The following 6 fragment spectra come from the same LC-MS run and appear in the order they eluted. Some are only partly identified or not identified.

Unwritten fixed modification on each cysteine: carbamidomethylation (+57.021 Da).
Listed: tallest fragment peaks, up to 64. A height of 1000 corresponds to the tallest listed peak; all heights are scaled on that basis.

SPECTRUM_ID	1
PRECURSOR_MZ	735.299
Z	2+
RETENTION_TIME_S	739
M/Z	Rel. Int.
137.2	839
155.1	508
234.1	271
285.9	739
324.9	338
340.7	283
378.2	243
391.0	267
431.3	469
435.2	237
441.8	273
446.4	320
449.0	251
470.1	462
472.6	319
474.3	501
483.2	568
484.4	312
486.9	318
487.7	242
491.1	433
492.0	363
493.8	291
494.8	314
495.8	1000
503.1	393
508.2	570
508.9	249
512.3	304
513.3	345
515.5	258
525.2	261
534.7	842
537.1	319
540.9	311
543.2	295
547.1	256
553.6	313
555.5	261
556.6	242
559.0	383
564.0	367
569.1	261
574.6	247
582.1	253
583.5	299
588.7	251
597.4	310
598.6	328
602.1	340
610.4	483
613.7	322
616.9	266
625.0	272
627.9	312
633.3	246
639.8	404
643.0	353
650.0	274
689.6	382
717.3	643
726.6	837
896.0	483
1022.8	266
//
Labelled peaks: none
Peptide call: unknown

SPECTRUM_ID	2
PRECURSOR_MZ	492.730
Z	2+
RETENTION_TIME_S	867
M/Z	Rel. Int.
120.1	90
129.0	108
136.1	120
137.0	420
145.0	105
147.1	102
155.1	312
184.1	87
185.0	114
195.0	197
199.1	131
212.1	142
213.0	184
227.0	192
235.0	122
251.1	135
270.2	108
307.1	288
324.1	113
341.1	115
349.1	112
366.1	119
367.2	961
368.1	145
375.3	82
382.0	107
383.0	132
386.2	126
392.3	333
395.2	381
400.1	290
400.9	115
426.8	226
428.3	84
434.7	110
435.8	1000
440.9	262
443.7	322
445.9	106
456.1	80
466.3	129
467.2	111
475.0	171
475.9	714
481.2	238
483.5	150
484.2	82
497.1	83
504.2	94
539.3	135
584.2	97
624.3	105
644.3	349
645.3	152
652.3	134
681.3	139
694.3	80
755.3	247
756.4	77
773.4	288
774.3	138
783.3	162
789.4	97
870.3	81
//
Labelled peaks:
m/z 155.1: y1
m/z 270.2: y2
m/z 367.2: y3
m/z 481.2: y4
m/z 644.3: y5
m/z 773.4: y6
m/z 870.3: y7
m/z 435.8: y7^2
m/z 212.1: b2
m/z 341.1: b3
m/z 504.2: b4
m/z 137.0: y1-18
m/z 349.1: y3-18
m/z 755.3: y6-18
m/z 195.0: b2-17
m/z 324.1: b3-17
m/z 184.1: a2
m/z 136.1: Imm-Y
m/z 368.1: y3 M+1
m/z 645.3: y5 M+1
m/z 756.4: y6-18 M+1
m/z 774.3: y6 M+1
Peptide call: NPEYNPDK[+8.0142]
Chance of being right: 0.99
Chemical formula: C36[13C]6H61N9[15N]2O16 | Monoisotopic mass: 983.4440 Da

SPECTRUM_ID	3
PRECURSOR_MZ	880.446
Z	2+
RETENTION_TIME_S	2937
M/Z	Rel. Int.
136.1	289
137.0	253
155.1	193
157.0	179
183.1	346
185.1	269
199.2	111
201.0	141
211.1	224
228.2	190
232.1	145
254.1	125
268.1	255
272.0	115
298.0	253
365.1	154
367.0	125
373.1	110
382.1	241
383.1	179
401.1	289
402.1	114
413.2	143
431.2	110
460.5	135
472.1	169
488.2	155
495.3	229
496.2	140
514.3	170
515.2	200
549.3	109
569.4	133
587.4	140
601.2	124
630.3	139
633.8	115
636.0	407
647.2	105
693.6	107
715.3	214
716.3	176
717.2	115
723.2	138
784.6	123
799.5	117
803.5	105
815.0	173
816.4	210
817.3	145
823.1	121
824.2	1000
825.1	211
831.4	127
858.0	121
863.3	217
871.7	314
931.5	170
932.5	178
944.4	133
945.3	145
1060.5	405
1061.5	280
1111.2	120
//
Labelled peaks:
m/z 155.1: y1
m/z 268.1: y2
m/z 382.1: y3
m/z 495.3: y4
m/z 715.3: y6
m/z 816.4: y7
m/z 931.5: y8
m/z 1060.5: y9
m/z 824.2: y15^2
m/z 211.1: b2
m/z 298.0: b3
m/z 514.3: b5
m/z 601.2: b6
m/z 944.4: b9
m/z 365.1: y3-17
m/z 367.0: b4-18
m/z 183.1: a2
m/z 871.7: precursor-18^2
m/z 136.1: Imm-Y
m/z 1061.5: y9 M+1
Peptide call: LPSSESVEDTGYLNIK[+8.0142]
Chance of being right: 0.99
Chemical formula: C70[13C]6H122N16[15N]2O29 | Monoisotopic mass: 1758.8767 Da

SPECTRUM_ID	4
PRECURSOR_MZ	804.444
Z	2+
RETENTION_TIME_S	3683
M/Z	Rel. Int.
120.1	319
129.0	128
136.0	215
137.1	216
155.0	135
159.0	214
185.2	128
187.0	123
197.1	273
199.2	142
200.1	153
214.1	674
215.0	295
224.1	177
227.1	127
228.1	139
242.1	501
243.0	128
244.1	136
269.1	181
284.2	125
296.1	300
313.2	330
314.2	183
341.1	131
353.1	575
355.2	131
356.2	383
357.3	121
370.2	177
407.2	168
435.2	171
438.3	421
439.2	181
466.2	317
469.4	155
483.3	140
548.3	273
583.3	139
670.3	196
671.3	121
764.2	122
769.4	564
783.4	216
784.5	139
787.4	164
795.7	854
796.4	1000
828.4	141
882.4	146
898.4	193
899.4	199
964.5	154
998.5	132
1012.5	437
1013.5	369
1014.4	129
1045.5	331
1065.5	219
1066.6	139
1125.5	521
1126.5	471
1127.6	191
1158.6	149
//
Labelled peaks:
m/z 155.0: y1
m/z 269.1: y2
m/z 356.2: y3
m/z 469.4: y4
m/z 583.3: y5
m/z 670.3: y6
m/z 783.4: y7
m/z 898.4: y8
m/z 1012.5: y9
m/z 1125.5: y10
m/z 242.1: b2
m/z 313.2: b3
m/z 370.2: b4
m/z 483.3: b5
m/z 137.1: y1-18
m/z 224.1: b2-18
m/z 296.1: b3-17
m/z 353.1: b4-17
m/z 466.2: b5-17
m/z 214.1: a2
m/z 795.7: precursor-18^2
m/z 796.4: precursor-17^2
m/z 357.3: y3 M+1
m/z 784.5: y7 M+1
Peptide call: QLAGILNDLSNLSNK[+8.0142]
Chance of being right: 0.99
Chemical formula: C62[13C]6H118N18[15N]2O24 | Monoisotopic mass: 1606.8770 Da

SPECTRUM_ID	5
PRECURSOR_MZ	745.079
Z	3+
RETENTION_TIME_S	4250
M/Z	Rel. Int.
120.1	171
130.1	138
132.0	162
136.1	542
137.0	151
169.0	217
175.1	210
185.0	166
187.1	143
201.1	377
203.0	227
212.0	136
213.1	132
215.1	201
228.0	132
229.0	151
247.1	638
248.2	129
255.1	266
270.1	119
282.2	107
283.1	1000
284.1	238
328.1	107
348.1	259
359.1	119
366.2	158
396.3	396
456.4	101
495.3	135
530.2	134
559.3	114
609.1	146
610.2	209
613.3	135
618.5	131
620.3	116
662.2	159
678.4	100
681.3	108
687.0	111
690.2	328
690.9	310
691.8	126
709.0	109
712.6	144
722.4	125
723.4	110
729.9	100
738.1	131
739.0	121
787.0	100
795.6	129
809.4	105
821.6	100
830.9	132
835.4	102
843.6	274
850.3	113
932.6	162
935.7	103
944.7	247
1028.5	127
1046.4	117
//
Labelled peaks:
m/z 132.0: y1
m/z 247.1: y2
m/z 203.0: b2
m/z 366.2: b3
m/z 850.3: b7
m/z 1046.4: b9
m/z 690.2: b12^2
m/z 795.6: b14^2
m/z 830.9: b15^2
m/z 944.7: b17^2
m/z 229.0: y2-18
m/z 185.0: b2-18
m/z 1028.5: b9-18
m/z 175.1: a2
m/z 136.1: Imm-Y
Peptide call: TTYVTQRPVYLGLPANLVDL
Chance of being right: 0.98
Chemical formula: C103H165N25O30 | Monoisotopic mass: 2232.2154 Da | Peptide ends: one end was not made by the enzyme

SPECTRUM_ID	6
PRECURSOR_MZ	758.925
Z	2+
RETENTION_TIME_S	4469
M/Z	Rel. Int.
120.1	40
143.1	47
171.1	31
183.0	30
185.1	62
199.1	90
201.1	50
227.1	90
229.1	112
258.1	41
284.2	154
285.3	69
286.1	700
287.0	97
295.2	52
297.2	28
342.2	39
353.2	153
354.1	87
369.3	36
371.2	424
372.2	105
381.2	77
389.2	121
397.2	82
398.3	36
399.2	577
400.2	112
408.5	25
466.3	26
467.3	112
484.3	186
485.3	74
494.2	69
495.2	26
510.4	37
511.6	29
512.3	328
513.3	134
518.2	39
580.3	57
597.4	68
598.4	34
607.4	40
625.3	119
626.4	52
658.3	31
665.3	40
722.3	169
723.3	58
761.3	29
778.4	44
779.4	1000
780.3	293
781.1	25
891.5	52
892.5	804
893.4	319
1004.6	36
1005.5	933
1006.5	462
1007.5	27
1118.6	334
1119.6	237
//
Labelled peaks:
m/z 185.1: y1
m/z 389.2: y3
m/z 518.2: y4
m/z 665.3: y5
m/z 722.3: y6
m/z 779.4: y7
m/z 892.5: y8
m/z 1005.5: y9
m/z 1118.6: y10
m/z 229.1: b2
m/z 286.1: b3
m/z 399.2: b4
m/z 512.3: b5
m/z 625.3: b6
m/z 761.3: y7-18
m/z 381.2: b4-18
m/z 494.2: b5-18
m/z 607.4: b6-18
m/z 201.1: a2
m/z 258.1: a3
m/z 484.3: a5
m/z 597.4: a6
m/z 371.2: y3-18 or a4
m/z 120.1: Imm-F
m/z 400.2: b4 M+1
m/z 513.3: b5 M+1
m/z 626.4: b6 M+1
m/z 723.3: y6 M+1
m/z 780.3: y7 M+1
m/z 893.4: y8 M+1
m/z 1006.5: y9 M+1
m/z 1119.6: y10 M+1
Peptide call: LDGLIILGGFEGFR[+10.0083]
Chance of being right: 0.99
Chemical formula: C65[13C]6H111N13[15N]4O19 | Monoisotopic mass: 1515.8325 Da

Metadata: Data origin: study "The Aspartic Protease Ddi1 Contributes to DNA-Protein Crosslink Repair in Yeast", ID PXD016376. The sample was sourced from Saccharomyces cerevisiae. Recorded for this sample: material: chromatin fraction. Digested with trypsin. Setup: Orbitrap Fusion, HCD. Fragment tolerance: 0.5 m/z.